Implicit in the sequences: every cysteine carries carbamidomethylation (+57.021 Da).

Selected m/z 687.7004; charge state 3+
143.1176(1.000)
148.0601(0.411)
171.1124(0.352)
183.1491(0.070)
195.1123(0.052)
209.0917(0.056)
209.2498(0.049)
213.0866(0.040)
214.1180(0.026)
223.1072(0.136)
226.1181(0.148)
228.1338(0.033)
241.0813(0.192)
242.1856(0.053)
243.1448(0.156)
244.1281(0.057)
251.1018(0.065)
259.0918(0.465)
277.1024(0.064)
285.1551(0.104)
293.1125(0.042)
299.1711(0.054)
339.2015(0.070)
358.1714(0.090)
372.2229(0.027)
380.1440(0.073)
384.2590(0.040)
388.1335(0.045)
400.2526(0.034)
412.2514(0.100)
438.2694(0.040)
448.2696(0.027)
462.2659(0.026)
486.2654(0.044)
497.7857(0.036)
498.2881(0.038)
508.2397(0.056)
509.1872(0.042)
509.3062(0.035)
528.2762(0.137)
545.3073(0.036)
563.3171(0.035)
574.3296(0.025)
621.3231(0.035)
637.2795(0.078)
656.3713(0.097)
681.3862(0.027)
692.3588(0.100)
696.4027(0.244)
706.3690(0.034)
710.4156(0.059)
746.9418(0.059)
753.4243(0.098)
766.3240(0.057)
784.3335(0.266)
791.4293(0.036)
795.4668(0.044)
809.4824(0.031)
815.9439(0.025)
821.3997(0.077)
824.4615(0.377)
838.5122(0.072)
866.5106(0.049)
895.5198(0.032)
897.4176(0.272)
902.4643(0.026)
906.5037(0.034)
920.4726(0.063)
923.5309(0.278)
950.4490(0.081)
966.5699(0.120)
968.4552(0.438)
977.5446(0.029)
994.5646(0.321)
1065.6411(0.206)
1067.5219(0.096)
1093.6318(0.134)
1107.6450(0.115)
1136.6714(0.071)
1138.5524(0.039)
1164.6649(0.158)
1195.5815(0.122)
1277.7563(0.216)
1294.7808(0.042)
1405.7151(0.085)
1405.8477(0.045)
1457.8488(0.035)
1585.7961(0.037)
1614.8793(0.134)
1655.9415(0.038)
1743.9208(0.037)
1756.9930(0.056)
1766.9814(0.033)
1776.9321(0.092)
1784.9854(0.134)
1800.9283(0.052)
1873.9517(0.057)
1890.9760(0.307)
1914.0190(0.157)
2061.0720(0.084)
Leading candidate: AVNKDKPLGAVALKSYEEE (confidence 0.99)
Modifications: none
Formula: C91H149N23O31
Explained intensity: 76%
From protein: Maltose/maltodextrin-binding periplasmic protein (malE, P0AEX9)
Protein positions: 318-336
Species: Escherichia coli
Peak annotations: y1 = 148.0601 | y2 = 277.1024 | y6 = 784.3335 | y7 = 897.4176 | y8 = 968.4552 | y9 = 1067.5219 | y10 = 1138.5524 | y11 = 1195.5815 | y13 = 1405.7151 | y16 = 1776.9321 | y17 = 1890.9760 | b2 = 171.1124 | b3 = 285.1551 | b5 = 528.2762 | b6 = 656.3713 | b7 = 753.4243 | b8 = 866.5106 | b9 = 923.5309 | b9^2+ = 462.2659 | b10 = 994.5646 | b10^2+ = 497.7857 | b11 = 1093.6318 | b12 = 1164.6649 | b13 = 1277.7563 | b14 = 1405.8477 | b15^2+ = 746.9418 | b16 = 1655.9415 | b17 = 1784.9854 | b18 = 1914.0190 | y2-18 = 259.0918 | y3-18 = 388.1335 | y6-18 = 766.3240 | y8-18 = 950.4490 | y17-17 = 1873.9517 | b9-17 = 906.5037 | b10-17 = 977.5446 | b12-17^2+ = 574.3296 | b17-18 = 1766.9814 | a2 = 143.1176 | a8 = 838.5122 | a10 = 966.5699 | a11 = 1065.6411 | a12 = 1136.6714 | a17 = 1756.9930 | parent = 2061.0720 | VN internal = 214.1180 | SY-28 internal = 223.1072 | GAV internal = 228.1338 | LK internal = 242.1856 | NK internal = 243.1448 | KD internal = 244.1281 | SY internal = 251.1018 | YE internal = 293.1125 | GAVA internal = 299.1711 | PLGA internal = 339.2015 | NKD internal = 358.1714 | KDK internal = 372.2229 | SYE internal = 380.1440 | ALKS internal = 400.2526 | PLGAV internal = 438.2694 | NKDK internal = 486.2654 | KSYE internal = 508.2397 | SYEE internal = 509.1872 | PLGAVA internal = 509.3062 | b10^2+ M+1 = 498.2881

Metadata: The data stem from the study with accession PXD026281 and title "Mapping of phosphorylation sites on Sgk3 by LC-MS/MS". Sampled organism(s): Homo sapiens. Conditions of this sample: strain: HEK 293T cells (expression host); material: purified recombinant Sgk3 protein; extract: GluC digest. Enzyme used for proteolysis: Glu-C. Acquisition was done on Q Exactive. Charge deconvolution was applied to those fragments whose charge was readable.